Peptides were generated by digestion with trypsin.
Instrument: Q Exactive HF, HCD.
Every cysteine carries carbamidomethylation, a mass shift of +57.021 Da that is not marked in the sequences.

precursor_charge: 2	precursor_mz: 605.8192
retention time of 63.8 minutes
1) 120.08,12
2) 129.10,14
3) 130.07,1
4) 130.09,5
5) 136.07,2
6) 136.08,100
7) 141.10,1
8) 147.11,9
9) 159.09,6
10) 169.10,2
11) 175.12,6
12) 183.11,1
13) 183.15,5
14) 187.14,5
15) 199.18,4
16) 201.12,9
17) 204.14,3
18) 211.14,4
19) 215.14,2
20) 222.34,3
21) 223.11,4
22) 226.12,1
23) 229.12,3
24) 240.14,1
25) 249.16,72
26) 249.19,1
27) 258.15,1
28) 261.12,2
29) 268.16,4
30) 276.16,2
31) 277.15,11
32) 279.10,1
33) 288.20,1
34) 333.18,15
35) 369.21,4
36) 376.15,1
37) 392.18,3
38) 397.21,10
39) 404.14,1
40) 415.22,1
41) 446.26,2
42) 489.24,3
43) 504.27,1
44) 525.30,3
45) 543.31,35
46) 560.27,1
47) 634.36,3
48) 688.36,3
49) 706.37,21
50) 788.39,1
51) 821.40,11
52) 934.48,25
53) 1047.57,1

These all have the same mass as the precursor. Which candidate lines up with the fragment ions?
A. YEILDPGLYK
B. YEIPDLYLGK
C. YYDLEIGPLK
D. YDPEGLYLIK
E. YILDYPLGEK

Answer: E
Matching b and y ions: 3 for A, 3 for B, 2 for C, 4 for D and 10 for E.

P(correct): 0.99
Peak annotations: y1+ 147.11, y2+ 276.16, y3+ 333.18, y4+ 446.26, y5+ 543.31, y6+ 706.37, y7+ 821.40, y8+ 934.48, y9+ 1047.57, b2+ 277.15, y1-H2O+ 129.10, y1-NH3+ 130.09, y2-H2O+ 258.15, y5-H2O+ 525.30, y6-H2O+ 688.36, a2+ 249.16, internal PL-CO 183.15, internal LD-CO 201.12, internal PL 211.14, internal LD 229.12, internal YP 261.12, internal PLG 268.16, internal DY 279.10, internal DYP 376.15, internal LDY 392.18, internal PLGE 397.21, internal LDYP 489.24, imm(Y) 136.08